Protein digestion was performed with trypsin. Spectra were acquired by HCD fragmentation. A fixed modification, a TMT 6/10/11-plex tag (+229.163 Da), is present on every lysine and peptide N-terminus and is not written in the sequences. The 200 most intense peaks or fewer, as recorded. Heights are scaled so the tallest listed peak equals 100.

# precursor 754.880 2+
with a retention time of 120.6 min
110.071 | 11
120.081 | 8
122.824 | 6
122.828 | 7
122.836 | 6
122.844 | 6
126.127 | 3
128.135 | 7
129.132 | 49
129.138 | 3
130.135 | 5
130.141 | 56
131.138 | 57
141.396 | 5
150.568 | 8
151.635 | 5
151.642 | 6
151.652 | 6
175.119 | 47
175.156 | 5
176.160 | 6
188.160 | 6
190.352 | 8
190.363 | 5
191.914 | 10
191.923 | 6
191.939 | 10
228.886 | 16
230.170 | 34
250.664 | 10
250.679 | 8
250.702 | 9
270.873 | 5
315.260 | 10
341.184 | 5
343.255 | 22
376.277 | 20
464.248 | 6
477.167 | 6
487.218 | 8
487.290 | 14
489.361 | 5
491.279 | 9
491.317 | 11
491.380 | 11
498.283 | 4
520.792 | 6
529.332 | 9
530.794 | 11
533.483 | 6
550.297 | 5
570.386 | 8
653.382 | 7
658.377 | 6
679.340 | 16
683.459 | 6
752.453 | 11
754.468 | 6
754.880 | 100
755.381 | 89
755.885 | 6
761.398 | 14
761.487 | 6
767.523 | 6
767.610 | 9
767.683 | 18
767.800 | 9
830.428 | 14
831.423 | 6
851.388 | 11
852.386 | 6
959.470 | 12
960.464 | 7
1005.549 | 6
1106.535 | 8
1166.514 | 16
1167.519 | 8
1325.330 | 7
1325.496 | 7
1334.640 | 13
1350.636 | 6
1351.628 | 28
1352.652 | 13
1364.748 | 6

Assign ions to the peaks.
175.119 y1, 550.297 y4, 679.340 y5, 851.388 y7, 1166.514 y9, 343.255 b1, 529.332 b2, 658.377 b3, 830.428 b5, 959.470 b6, 1106.535 b7, 1334.640 b9, 315.260 a1, 754.880 precursor^2+, 120.081 Imm-F, 230.170 intact tag, 126.127 reporter ion, 128.135 reporter ion, 129.132 reporter ion, 129.138 reporter ion, 130.135 reporter ion, 130.141 reporter ion, 131.138 reporter ion, 755.381 precursor^2+ iso1, 755.885 precursor^2+ iso2, 852.386 y7 iso1, 1167.519 y9 iso1

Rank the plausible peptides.
1. LWEGDEFIDR: very high, 99%

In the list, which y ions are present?
y1, y4, y5, y7 and y9.

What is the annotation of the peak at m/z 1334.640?
Ion b9 is the peak at m/z 1334.640: the first 9 residues (LWEGDEFID), charge 1+.

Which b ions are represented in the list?
b1, b2, b3, b5, b6, b7 and b9.

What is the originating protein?
Response regulator transcription factor (E6L36_07575, A0A508Z310), residues 181 to 190 (not unique: other genes encoding it, 2).